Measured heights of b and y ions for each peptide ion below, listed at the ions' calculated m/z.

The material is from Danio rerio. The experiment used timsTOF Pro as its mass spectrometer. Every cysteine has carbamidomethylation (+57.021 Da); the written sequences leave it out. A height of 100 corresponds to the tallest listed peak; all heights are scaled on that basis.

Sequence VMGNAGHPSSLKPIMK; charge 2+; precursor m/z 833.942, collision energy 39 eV
231.116,44 <b2>
278.153,59 <y2>
288.138,9 <b3>
391.237,9 <y3>
402.181,87 <b4>
473.218,24 <b5>
488.290,64 <y4>
530.239,11 <b6>
616.385,51 <y5>
667.298,98 <b7>
729.469,54 <y6>
764.351,79 <b8>
816.501,41 <y7>
851.383,9 <b9>
903.533,31 <y8>
938.415,21 <b10>
1000.586,100 <y9>
1051.499,71 <b11>
1137.645,11 <y10>
1179.594,9 <b12>
1194.666,38 <y11>
1265.703,18 <y12>
1276.647,9 <b13>
1379.746,27 <y13>
1389.731,31 <b14>
1436.768,17 <y14>
1520.771,9 <b15>

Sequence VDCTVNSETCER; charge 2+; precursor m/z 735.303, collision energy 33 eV
304.162,10 <y2>
375.133,81 <b3>
464.192,42 <y3>
476.181,100 <b4>
565.240,37 <y4>
575.249,80 <b5>
689.292,20 <b6>
694.282,69 <y5>
776.324,10 <b7>
781.315,72 <y6>
895.357,100 <y7>
994.426,28 <y8>
1006.415,11 <b9>
1095.474,37 <y9>
1255.504,29 <y10>
1370.531,10 <y11>

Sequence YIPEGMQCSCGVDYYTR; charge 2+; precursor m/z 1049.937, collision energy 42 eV
277.155,38 <b2>
374.207,14 <b3>
439.230,12 <y3>
503.250,16 <b4>
560.271,12 <b5>
602.293,66 <y4>
691.312,57 <b6>
717.320,100 <y5>
819.371,26 <b7>
873.410,27 <y7>
979.401,45 <b8>
1033.441,13 <y8>
1120.473,26 <y9>

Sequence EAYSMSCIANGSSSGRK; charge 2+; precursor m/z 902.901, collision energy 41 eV
201.087,55 <b2>
303.214,38 <y2>
364.150,49 <b3>
447.267,49 <y4>
451.182,58 <b4>
534.299,59 <y5>
582.223,10 <b5>
621.331,14 <y6>
669.255,53 <b6>
678.353,100 <y7>
792.396,72 <y8>
829.286,28 <b7>
863.433,64 <y9>
942.370,29 <b8>
976.517,47 <y10>
1013.407,24 <b9>
1127.450,28 <b10>
1136.548,21 <y11>
1184.471,30 <b11>
1223.580,22 <y12>
1354.620,22 <y13>
1441.652,22 <y14>

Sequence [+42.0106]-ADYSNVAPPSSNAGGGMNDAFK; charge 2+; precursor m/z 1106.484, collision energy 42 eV
229.082,30 <b2>
294.181,14 <y2>
365.218,34 <y3>
392.145,47 <b3>
479.177,40 <b4>
480.245,15 <y4>
593.220,58 <b5>
594.288,20 <y5>
692.289,100 <b6>
725.329,46 <y6>
763.326,40 <b7>
782.350,16 <y7>
860.378,6 <b8>
896.393,18 <y9>
967.430,21 <y10>
1168.505,27 <y12>
1316.575,6 <b13>
1449.643,13 <y15>
1520.680,6 <y16>

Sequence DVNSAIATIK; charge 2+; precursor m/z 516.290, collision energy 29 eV
215.103,7 <b2>
260.197,39 <y2>
329.146,21 <b3>
361.245,38 <y3>
416.178,36 <b4>
432.282,100 <y4>
487.215,4 <b5>
545.366,61 <y5>
600.299,16 <b6>
616.403,62 <y6>
703.435,10 <y7>
817.478,94 <y8>

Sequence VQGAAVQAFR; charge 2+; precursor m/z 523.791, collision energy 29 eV
228.134,10 <b2>
285.156,8 <b3>
322.187,31 <y2>
356.193,19 <b4>
393.224,39 <y3>
427.230,16 <b5>
521.283,100 <y4>
526.298,6 <b6>
620.352,51 <y5>
654.357,4 <b7>
691.389,89 <y6>
725.394,8 <b8>
762.426,35 <y7>
819.447,90 <y8>
947.506,15 <y9>

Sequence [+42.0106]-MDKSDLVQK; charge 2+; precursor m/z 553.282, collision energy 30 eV
275.171,21 <y2>
289.085,6 <b2>
374.240,27 <y3>
417.180,12 <b3>
487.324,41 <y4>
504.212,18 <b4>
602.351,31 <y5>
619.239,100 <b5>
689.383,84 <y6>
732.323,50 <b6>
817.478,29 <y7>
831.392,18 <b7>
932.505,57 <y8>
959.450,9 <b8>

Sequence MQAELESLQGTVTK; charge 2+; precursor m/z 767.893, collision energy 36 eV
248.160,42 <y2>
260.106,100 <b2>
331.143,84 <b3>
347.229,26 <y3>
448.277,39 <y4>
460.186,59 <b4>
505.298,43 <y5>
573.270,28 <b5>
633.357,24 <y6>
702.313,7 <b6>
746.441,6 <y7>
789.345,7 <b7>
833.473,14 <y8>
902.429,14 <b8>
962.515,7 <y9>
1075.599,25 <y10>
1204.642,16 <y11>
1275.679,8 <y12>

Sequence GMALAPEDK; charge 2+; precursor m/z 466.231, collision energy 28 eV
189.069,7 <b2>
260.106,12 <b3>
262.140,38 <y2>
373.190,7 <b4>
391.182,12 <y3>
488.235,100 <y4>
541.280,5 <b6>
559.272,66 <y5>
672.356,23 <y6>
743.393,34 <y7>

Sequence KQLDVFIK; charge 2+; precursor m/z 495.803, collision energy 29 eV
257.161,16 <b2>
260.197,61 <y2>
370.245,35 <b3>
407.265,100 <y3>
485.272,45 <b4>
506.334,52 <y4>
584.340,55 <b5>
621.361,26 <y5>
731.409,77 <b6>
734.445,39 <y6>
844.493,17 <b7>
862.503,81 <y7>